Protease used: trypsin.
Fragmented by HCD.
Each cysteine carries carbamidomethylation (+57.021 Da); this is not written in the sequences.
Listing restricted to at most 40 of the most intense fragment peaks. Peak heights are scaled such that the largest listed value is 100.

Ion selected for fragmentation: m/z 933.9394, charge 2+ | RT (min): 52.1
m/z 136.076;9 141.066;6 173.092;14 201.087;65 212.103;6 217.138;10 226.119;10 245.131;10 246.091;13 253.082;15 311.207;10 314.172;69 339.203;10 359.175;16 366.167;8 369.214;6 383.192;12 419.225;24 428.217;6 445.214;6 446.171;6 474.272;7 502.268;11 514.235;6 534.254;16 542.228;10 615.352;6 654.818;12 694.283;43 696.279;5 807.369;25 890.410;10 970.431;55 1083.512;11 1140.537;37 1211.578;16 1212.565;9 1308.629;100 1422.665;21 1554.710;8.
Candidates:
* AELMNPAGIYICDGSQK (secure)
Modified residues: only the fixed ones
Formula: C79H127N21O27S2
Theoretical neutral mass: 1865.8652 Da
Error: -0.5 ppm
Intensity explained: 85%
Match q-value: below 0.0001
Neutral mass: 1865.864 Da
Labelled peaks:
136.076	Imm-Y
173.092	a2
201.087	b2
212.103	int. NP
217.138	int. LM-CO
226.119	int. PAG
245.131	int. LM
246.091	int. MN
314.172	b3
339.203	int. PAGI
359.175	int. LMN
419.225	y4
445.214	b4
446.171	int. ICDG
502.268	int. PAGIY
534.254	y5
542.228	b5-NH3
615.352	int. PAGIYI
654.818	y12++
694.283	y6
807.369	y7
970.431	y8
1083.512	y9
1140.537	y10
1211.578	y11
1308.629	y12
1422.665	y13